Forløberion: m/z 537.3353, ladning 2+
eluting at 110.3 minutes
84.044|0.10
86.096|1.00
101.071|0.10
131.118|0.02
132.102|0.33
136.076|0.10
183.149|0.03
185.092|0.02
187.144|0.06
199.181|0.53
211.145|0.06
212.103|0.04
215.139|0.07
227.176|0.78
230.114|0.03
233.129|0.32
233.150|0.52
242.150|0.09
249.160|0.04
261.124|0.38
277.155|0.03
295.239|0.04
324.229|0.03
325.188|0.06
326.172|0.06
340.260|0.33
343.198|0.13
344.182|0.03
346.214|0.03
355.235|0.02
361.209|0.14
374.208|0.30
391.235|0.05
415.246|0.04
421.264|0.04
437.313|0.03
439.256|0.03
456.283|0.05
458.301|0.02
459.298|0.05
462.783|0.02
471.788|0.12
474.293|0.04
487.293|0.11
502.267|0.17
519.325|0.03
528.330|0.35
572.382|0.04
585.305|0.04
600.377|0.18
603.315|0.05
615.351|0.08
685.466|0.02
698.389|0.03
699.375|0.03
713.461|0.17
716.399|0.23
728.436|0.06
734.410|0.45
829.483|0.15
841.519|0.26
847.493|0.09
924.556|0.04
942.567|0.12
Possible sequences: {"ILLPYLQTL": "near certain, 99%"}
Modified residues: none
Molecular formula: C53H88N10O13
Mass error: +2.6 ppm
Share of listed intensity explained: 90%
Bond coverage: 7 of 8
From protein: Protein mono-ADP-ribosyltransferase TIPARP (TIPARP, Q7Z3E1)
Protein positions: 410-418
Protein's organism: Homo sapiens
Neutral mass: 1072.656 Da
Order not fixed by the main ion series: none
Assigned peaks:
immonium L/I 86.096
b2 227.176
a2 199.181
y2 233.150
y6 734.410
internal PY 261.124
prec-H2O++ 528.330
y1 132.102
b3 340.260
internal PY-CO 233.129
internal LPY 374.208
b7 841.519
y6-H2O 716.399
b5 600.377
internal PYLQ 502.267
b6 713.461
y7-H2O 829.483
y3 361.209
y3-H2O 343.198
b8 942.567
internal LLPY 487.293
immonium Q 101.071
immonium Q-NH3 84.044
immonium Y 136.076
internal LQ 242.150
y7 847.493
y2-H2O 215.139
internal LP 211.145
internal PYLQT 603.315
y4-H2O 456.283
a5 572.382
y4 474.293
internal QT-H2O 212.103
internal YL-CO 249.160
b8-H2O 924.556
y3-NH3 344.182
internal LP-CO 183.149
internal QT 230.114
internal YL 277.155
internal LLP 324.229
b4 437.313
a6 685.466

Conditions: This sample is of Homo sapiens origin. Conditions of this sample: run type: fraction series; strain: SK-N-MC expressing HLA-A*02:01; material: cells; health: Ewing sarcoma; treatment: interferon gamma; dose: 100 IU/mL; time: 24 h; extract: HLA class I peptides (bb7.2 immunoprecipitation); fraction: 2. The samples were not digested with a protease. Recorded with HCD fragmentation (instrument: Orbitrap Fusion).